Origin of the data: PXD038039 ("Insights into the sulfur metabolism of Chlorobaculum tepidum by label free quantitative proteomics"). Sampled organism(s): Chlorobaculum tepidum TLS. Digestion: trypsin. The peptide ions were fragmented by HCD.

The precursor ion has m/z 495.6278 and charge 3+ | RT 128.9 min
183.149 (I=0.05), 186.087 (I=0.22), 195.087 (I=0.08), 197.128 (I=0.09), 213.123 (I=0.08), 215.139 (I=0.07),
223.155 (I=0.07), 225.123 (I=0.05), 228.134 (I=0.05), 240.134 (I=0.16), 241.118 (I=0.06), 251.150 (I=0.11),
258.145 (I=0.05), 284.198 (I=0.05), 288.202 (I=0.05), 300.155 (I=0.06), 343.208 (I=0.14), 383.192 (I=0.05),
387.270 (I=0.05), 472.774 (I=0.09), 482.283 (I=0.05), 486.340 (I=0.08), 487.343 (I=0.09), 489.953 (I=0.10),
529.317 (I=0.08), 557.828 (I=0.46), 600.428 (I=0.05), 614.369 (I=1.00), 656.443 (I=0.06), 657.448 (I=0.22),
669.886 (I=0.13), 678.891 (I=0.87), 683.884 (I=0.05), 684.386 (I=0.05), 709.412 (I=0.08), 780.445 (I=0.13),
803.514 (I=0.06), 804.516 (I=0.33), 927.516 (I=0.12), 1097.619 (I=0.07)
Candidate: KELGLFANLRPAR - 0.99
Modified residues: none
Formula: C67H113N21O17
Precursor error: -0.5 ppm
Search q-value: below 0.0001
From protein: 3-isopropylmalate dehydrogenase (leuB, P59028)
Position in protein: 97-109
Taxon: Chlorobaculum tepidum
Residues whose order the peaks leave open: F6-R10, P11-R13
Peaks accounted for:
ion	m/z
y(3)	343.208
y(8)(2+)	472.774
y(9)(2+)	529.317
y(10)(2+)	557.828
y(11)(2+)	614.369
y(12)(2+)	678.891
b(2)	258.145
y(4)-NH3	482.283
y(6)-NH3	709.412
y(7)-NH3	780.445
y(8)-NH3	927.516
y(10)-NH3	1097.619
y(12)-H2O(2+)	669.886
b(2)-H2O	240.134
b(2)-NH3	241.118
prec-NH3(3+)	489.953
int. NL	228.134
int. LGL	284.198
int. ELG	300.155
Probable second peptide in the scan: GQFGLVVLR/2 at m/z 494.80, with b(2) 186.087, y(2) 288.202, y(3) 387.270, y(4) 486.340, y(6) 656.443, y(7) 803.514